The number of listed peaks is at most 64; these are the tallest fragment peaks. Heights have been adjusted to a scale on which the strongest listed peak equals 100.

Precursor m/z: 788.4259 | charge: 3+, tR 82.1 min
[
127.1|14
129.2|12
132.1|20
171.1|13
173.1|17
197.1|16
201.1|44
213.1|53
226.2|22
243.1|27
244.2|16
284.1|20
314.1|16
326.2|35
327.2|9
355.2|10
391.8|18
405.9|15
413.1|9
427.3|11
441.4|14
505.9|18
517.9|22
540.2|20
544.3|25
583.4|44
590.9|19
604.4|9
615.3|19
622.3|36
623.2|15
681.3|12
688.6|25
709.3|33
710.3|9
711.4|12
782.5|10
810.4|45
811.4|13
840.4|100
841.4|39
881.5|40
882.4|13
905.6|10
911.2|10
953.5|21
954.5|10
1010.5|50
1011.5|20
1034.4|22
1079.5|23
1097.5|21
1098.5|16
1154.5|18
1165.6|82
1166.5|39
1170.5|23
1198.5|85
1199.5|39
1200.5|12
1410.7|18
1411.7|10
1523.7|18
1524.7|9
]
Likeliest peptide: AELLRQVAESTPDIPKAPWEI (0.99)
Elemental formula: C107H171N27O33
Precursor error: +1.1 ppm
Intensity explained: 65%
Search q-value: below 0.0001
Order not fixed by the main ion series: A1-E2, R5-Q6, P12-D13, P15-K16, P18-E20
Peak labels: 132.1 -> y1, 173.1 -> a2, 201.1 -> b2, 243.1 -> y2-H2O, 314.1 -> b3, 405.9 -> b7²⁺, 427.3 -> b4, 441.4 -> b8²⁺, 505.9 -> b9²⁺, 540.2 -> b10-H2O²⁺, 544.3 -> y4, 583.4 -> y10²⁺ or b5, 590.9 -> b11-H2O²⁺, 615.3 -> y5, 711.4 -> b6, 810.4 -> b7, 811.4 -> b7 isotope, 840.4 -> y7, 841.4 -> y7 isotope, 881.5 -> b8, 882.4 -> b8 isotope, 953.5 -> y8, 954.5 -> y8 isotope, 1010.5 -> b9, 1011.5 -> b9 isotope, 1097.5 -> b10, 1098.5 -> b10 isotope, 1165.6 -> y10, 1166.5 -> y10 isotope, 1198.5 -> b11, 1199.5 -> b11 isotope, 1410.7 -> b13, 1411.7 -> b13 isotope, 1523.7 -> b14, 1524.7 -> b14 isotope

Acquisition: Protease: trypsin. Acquisition: HCD on Orbitrap Fusion. Fragments were measured at unit resolution, so match them within 0.5 m/z.